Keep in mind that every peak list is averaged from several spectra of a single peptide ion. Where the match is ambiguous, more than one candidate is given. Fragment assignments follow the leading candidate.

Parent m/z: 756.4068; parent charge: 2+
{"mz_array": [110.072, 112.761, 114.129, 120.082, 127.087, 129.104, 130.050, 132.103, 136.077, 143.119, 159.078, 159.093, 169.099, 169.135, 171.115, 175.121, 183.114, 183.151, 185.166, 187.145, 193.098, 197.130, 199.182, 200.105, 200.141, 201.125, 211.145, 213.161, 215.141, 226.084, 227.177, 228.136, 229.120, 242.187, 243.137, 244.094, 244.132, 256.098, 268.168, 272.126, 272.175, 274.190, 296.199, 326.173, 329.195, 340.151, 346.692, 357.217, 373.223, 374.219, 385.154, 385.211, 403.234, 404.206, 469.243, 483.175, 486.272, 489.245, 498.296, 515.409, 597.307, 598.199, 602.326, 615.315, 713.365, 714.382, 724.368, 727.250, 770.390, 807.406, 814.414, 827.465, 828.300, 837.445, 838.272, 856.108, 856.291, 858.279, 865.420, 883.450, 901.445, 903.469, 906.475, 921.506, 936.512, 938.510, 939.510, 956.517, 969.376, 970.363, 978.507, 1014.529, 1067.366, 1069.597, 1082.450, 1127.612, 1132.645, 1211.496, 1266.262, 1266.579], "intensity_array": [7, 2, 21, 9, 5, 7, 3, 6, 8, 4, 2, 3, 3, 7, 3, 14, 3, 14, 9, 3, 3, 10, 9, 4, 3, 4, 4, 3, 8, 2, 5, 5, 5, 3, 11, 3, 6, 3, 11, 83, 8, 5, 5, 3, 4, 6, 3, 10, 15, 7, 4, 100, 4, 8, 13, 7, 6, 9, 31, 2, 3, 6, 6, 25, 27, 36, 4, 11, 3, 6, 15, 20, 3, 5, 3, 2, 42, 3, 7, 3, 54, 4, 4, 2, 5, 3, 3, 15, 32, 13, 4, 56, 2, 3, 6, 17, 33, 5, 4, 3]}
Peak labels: 175.121 [y1 +R], 272.175 [y2 +P], 373.223 [y3 +T], 713.365 [y6 +PQD], 814.414 [y7 +T], 901.445 [y8 +S], 1014.529 [y9 +I], 1127.612 [y10 +I], 272.126 [b2 +[Carbamyl]-DI], 385.211 [b3 +L], 498.296 [b4 +I], 244.132 [a2], 357.217 [a3], 183.114 [internal IS-H2O], 199.182 [internal IL-CO], 201.125 [internal IS], 227.177 [internal IL], 244.094 [internal QD]
Best match: [Carbamyl]-DILIISTPQDTPR
Probability: 99%
Calculated monoisotopic mass: 1510.7991 Da | Intensity explained: 43%

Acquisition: The material is from Escherichia coli. Fragmented by HCD.